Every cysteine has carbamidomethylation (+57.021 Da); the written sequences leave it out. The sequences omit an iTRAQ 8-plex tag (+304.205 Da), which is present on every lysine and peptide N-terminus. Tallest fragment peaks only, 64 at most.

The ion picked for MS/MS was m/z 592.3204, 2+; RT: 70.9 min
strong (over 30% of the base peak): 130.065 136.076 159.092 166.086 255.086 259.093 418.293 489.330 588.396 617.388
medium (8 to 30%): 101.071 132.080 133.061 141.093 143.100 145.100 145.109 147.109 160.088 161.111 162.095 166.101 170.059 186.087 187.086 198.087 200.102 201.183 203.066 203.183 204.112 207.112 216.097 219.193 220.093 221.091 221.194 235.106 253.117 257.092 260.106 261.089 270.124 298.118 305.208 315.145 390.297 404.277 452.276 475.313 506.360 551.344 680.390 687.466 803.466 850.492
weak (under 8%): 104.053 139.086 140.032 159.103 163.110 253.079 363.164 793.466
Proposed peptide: IAQWQSF (prob. 0.99)
Modified residues: only the fixed ones
Chemical formula: C49[13C]7H82N13[15N]O14
Theoretical neutral mass: 1182.6340 Da
Share of listed intensity explained: 37%
Cleavages seen: 6 of 6
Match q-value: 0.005
Peptide ends: one end was not made by the enzyme
What each peak is:
101.07  immonium Q
159.09  immonium W
166.09  y1
235.11  y2-H2O
253.12  y2
305.21  whole tag
363.16  y3-H2O
390.30  a1
418.29  b1
489.33  b2
617.39  b3
803.47  b4

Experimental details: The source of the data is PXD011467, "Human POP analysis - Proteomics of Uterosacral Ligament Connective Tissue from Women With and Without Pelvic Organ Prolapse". The sample derives from Homo sapiens. Sample conditions: material: uterosacral ligament connective tissue. The digestion used trypsin. Tandem mass spectra were obtained on Q Exactive.